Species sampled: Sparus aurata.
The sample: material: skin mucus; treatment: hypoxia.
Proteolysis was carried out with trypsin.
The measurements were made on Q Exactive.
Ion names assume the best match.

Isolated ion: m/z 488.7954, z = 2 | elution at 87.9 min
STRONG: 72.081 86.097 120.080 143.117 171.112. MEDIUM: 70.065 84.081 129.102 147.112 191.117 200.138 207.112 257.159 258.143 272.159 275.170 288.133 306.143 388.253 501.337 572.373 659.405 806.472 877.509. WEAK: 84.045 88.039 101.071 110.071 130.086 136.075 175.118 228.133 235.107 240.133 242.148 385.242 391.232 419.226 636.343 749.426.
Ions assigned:
147.112 y1+ +K
275.170 y2+ +Q
388.253 y3+ +L
501.337 y4+ +L
572.373 y5+ +A
659.405 y6+ +S
806.472 y7+ +F
877.509 y8+ +A
171.112 b2+ +VA
129.102 y1-H2O+
130.086 y1-NH3+
257.159 y2-H2O+
258.143 y2-NH3+
143.117 a2+
207.112 internal-FS-CO
235.107 internal-FS
242.148 internal-LQ
272.159 internal-SAL
288.133 internal-AFS-H2O
306.143 internal-AFS
385.242 internal-SALL
419.226 internal-FSAL
72.081 imm. V
84.045 imm. Q-NH3
84.081 imm. K-NH3
86.097 imm. L/I
101.071 imm. Q
120.080 imm. F
Proposed sequence: VAFSALLQK, almost certain
Chemical formula: C46H77N11O12; Calculated monoisotopic mass: 975.5753 Da; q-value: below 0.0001; Source protein: Complement C1q-like protein 4 (LOC115589661, A0A671VX03); Neutral mass: 975.576 Da; Residues whose order the peaks leave open: none